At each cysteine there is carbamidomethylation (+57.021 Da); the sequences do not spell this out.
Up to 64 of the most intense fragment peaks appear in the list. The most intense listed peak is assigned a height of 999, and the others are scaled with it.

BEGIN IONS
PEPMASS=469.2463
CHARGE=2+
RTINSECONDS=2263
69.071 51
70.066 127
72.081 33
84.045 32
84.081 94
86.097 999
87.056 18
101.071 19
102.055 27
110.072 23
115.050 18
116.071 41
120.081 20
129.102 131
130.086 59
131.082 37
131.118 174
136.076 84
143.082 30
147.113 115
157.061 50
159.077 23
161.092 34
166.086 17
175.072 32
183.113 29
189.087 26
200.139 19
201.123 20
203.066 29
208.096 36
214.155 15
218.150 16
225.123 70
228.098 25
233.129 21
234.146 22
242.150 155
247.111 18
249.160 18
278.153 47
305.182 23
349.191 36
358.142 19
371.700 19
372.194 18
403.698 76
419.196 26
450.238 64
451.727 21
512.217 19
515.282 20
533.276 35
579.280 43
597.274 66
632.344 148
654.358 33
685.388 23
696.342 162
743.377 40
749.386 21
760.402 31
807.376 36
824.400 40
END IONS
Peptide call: IQVM(+15.99)TAMK
Assignment confidence: confident
Modifications: oxidation on M4 | Molecular formula: C39H72N10O12S2 | Calculated monoisotopic mass: 936.4773 Da | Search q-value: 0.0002 | Taxon: Segatella baroniae
Annotated peaks: 147.113 is y(1), 278.153 is y(2), 349.191 is y(3), 450.238 is y(4), 597.274 is y(5), 696.342 is y(6), 824.400 is y(7), 242.150 is b(2), 129.102 is y(1)-H2O, 130.086 is y(1)-NH3, 533.276 is y(5)-CH4SO, 632.344 is y(6)-CH4SO, 760.402 is y(7)-CH4SO, 807.376 is y(7)-NH3, 403.698 is y(7)-H2O^2, 225.123 is b(2)-NH3, 214.155 is a(2), 247.111 is int. VM(+15.99), 419.196 is int. VM(+15.99)TA, 72.081 is V immonium, 84.045 is Q-NH3 immonium, 84.081 is K-NH3 immonium, 86.097 is L/I immonium, 101.071 is Q immonium

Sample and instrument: The specimen is from Segatella baroniae B14. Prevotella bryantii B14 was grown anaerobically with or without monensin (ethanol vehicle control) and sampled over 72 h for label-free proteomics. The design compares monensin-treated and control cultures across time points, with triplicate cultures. Recorded for this sample: strain: B14; material: cells; medium: M2-B. Protein cleavage by trypsin. Fragmentation was carried out by HCD, with Q Exactive HF as the instrument.